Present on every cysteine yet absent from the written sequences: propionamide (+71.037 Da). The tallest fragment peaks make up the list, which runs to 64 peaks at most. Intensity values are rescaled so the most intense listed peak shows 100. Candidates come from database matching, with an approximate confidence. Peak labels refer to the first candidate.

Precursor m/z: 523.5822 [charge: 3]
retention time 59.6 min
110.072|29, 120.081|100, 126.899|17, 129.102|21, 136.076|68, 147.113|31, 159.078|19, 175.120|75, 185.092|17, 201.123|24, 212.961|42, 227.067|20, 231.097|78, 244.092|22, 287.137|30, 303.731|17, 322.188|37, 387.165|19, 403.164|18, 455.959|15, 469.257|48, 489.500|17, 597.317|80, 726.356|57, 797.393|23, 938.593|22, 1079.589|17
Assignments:
175.120 y1
322.188 y2
469.257 y3
597.317 y4
726.356 y5
797.393 y6
159.078 b2
287.137 b3
244.092 internal DQ
120.081 imm F
Possible peptides:
- ASQIEDQAEQFFR [high]
Molecular formula: C68H101N19O24
Mass error: -1.2 ppm
Share of listed intensity explained: 51%
Bonds covered: 8 of 12
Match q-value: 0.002
Protein match: GPI-anchor transamidase (PIGK, Q3MHZ7)
Protein positions: 27-39

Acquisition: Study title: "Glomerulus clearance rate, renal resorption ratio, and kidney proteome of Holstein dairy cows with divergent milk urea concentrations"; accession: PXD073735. The specimen is from Bos taurus. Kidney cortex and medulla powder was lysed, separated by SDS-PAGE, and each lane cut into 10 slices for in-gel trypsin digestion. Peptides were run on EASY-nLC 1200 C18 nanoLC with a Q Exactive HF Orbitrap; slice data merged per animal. Sample details: strain: German Holstein; material: kidney cortex and medulla; medium: total mixed ration, 15% crude protein. The proteins had been digested by trypsin. Instrument used: Q Exactive HF.